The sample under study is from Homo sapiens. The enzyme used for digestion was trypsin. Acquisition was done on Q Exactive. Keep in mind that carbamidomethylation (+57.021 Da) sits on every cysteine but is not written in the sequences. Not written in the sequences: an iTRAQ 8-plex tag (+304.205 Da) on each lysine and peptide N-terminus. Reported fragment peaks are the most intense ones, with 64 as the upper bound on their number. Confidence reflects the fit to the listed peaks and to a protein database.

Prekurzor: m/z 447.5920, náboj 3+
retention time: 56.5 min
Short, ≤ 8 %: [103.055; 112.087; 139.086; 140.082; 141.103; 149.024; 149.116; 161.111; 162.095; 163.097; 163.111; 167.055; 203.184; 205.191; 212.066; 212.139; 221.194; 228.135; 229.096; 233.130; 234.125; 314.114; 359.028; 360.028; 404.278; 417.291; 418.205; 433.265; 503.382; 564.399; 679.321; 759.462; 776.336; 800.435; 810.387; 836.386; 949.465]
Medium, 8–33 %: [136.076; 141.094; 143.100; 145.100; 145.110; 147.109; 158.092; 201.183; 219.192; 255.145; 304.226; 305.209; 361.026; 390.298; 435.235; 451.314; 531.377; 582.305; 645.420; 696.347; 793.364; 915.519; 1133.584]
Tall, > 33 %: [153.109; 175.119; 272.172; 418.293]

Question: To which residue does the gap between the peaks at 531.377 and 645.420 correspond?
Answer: Taking the difference yields 114.043, in agreement with asparagine (N), residue mass 114.043.

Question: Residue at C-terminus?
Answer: It is arginine (R).

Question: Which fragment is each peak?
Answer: y1 = 175.12 | y2 = 272.17 | y3 = 435.24 | y4 = 582.31 | y5 = 696.35 | y6 = 810.39 | b1 = 418.29 | b2 = 531.38 | b3 = 645.42 | b4 = 759.46 | y1-NH3 = 158.09 | y2-NH3 = 255.15 | y3-NH3 = 418.21 | y5-NH3 = 679.32 | y6-NH3 = 793.36 | a1 = 390.30 | a2 = 503.38 | int(LN) = 228.14 | Imm-R-NH3 = 112.09 | Imm-Y = 136.08

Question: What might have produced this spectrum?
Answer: LLNNFYPR
Match probability: 0.99